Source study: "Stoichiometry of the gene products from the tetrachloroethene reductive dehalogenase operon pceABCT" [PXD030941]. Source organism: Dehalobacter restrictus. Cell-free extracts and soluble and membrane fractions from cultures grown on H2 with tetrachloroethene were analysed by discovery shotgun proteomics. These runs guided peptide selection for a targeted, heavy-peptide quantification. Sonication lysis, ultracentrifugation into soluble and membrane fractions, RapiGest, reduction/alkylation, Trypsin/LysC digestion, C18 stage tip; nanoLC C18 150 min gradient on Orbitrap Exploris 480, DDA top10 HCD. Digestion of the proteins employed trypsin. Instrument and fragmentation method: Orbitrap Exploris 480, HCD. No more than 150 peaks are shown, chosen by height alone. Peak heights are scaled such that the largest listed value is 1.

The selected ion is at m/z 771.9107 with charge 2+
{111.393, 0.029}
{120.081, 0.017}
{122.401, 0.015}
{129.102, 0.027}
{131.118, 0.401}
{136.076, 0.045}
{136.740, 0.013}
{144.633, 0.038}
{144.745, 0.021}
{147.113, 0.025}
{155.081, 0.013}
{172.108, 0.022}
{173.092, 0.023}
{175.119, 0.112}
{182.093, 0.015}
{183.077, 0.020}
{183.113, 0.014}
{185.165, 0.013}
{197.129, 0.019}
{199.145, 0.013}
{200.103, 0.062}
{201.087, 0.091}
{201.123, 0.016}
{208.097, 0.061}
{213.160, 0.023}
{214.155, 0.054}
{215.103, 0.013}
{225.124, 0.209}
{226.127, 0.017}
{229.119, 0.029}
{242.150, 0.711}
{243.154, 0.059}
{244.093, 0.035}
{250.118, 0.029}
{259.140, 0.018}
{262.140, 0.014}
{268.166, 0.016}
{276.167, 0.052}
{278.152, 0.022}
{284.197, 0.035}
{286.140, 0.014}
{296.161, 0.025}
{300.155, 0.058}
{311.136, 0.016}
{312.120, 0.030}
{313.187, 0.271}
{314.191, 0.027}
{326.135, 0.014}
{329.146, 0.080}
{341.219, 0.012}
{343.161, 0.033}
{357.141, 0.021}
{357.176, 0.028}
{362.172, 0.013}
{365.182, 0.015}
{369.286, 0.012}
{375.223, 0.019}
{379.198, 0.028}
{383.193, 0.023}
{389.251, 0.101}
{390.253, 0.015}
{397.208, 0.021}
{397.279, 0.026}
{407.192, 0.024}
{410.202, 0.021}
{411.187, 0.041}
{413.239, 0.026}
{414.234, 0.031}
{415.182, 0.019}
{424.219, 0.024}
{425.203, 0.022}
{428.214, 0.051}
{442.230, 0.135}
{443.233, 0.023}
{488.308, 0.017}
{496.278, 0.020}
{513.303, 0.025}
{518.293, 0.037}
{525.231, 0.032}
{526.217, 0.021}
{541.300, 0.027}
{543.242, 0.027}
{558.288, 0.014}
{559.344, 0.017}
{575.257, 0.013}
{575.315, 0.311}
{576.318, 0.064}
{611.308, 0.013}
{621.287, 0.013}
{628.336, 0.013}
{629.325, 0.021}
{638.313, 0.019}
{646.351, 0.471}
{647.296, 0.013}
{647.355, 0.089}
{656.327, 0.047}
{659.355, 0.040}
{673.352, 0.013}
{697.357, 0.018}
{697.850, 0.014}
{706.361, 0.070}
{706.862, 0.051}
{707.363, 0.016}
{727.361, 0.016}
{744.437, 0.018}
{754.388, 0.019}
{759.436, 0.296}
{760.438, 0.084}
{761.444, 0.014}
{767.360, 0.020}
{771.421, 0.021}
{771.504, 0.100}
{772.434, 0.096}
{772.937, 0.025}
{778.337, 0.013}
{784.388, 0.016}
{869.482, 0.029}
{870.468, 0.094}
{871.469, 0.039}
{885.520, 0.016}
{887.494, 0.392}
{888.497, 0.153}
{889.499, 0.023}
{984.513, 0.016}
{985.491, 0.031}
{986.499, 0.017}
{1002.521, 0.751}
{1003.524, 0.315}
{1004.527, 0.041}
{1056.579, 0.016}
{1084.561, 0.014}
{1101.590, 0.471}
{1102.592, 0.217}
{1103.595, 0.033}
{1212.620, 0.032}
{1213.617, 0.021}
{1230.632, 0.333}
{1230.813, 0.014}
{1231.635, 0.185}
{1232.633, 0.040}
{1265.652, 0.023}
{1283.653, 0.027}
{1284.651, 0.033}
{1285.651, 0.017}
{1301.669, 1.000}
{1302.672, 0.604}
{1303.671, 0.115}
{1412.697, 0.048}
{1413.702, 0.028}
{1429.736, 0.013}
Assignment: LQAEVDQLAGELTR
Reliability: near certain
Alternative assignments: none close
Modifications: none
Formula: C65H111N19O24
Calculated monoisotopic mass: 1541.8049 Da
Matched intensity: 83%
Backbone bonds with an ion: 13 of 13
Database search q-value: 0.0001
Protein: Flagellin (GQ588_11685, A0A857DKK6)
Protein positions: 110-123
Species: Dehalobacter restrictus
Identified fragments: 175.119: y(1), 276.167: y(2), 389.251: y(3), 518.293: y(4), 575.315: y(5), 646.351: y(6), 759.436: y(7), 887.494: y(8), 1002.521: y(9), 1101.590: y(10), 1230.632: y(11), 1301.669: y(12), 1429.736: y(13), 242.150: b(2), 313.187: b(3), 442.230: b(4), 541.300: b(5), 656.327: b(6), 784.388: b(7), 259.140: y(2)-NH3, 558.288: y(5)-NH3, 628.336: y(6)-H2O, 629.325: y(6)-NH3, 869.482: y(8)-H2O, 870.468: y(8)-NH3, 984.513: y(9)-H2O, 985.491: y(9)-NH3, 1084.561: y(10)-NH3, 1212.620: y(11)-H2O, 1283.653: y(12)-H2O, 1284.651: y(12)-NH3, 1412.697: y(13)-NH3, 706.361: y(13)-H2O²⁺, 225.124: b(2)-NH3, 296.161: b(3)-NH3, 424.219: b(4)-H2O, 425.203: b(4)-NH3, 638.313: b(6)-H2O, 767.360: b(7)-NH3, 214.155: a(2), 414.234: a(4), 513.303: a(5), 172.108: int QA-CO, 173.092: int AE-CO, 183.077: int AE-H2O, 200.103: int QA, 201.087: int AE, 201.123: int EV-CO, 215.103: int VD, 229.119: int EV, 244.093: int DQ, 300.155: int AEV, 311.136: int QAE-H2O, 329.146: int QAE, 343.161: int VDQ, 357.176: int DQL, 415.182: int AEVD, 428.214: int QAEV, 226.127: b(2)-NH3 iso1, 243.154: b(2) iso1, 314.191: b(3) iso1, 390.253: y(3) iso1, 443.233: b(4) iso1, 576.318: y(5) iso1, 647.355: y(6) iso1, 706.862: y(13)-H2O²⁺ iso1, 707.363: y(13)-H2O²⁺ iso2, 760.438: y(7) iso1, 761.444: y(7) iso2, 871.469: y(8)-NH3 iso1, 888.497: y(8) iso1, 889.499: y(8) iso2, 986.499: y(9)-NH3 iso1, 1003.524: y(9) iso1, 1004.527: y(9) iso2, 1102.592: y(10) iso1, 1103.595: y(10) iso2, 1213.617: y(11)-H2O iso1, 1231.635: y(11) iso1, 1232.633: y(11) iso2, 1285.651: y(12)-NH3 iso1, 1302.672: y(12) iso1, 1303.671: y(12) iso2, 1413.702: y(13)-NH3 iso1
Further peaks fit a co-eluting peptide: YRPLEIINGPLMK/2 at m/z 772.44, with 147.113: y(1), 278.152: y(2), 659.355: b(5), 772.434: b(6), 885.520: b(7), 1056.579: b(9)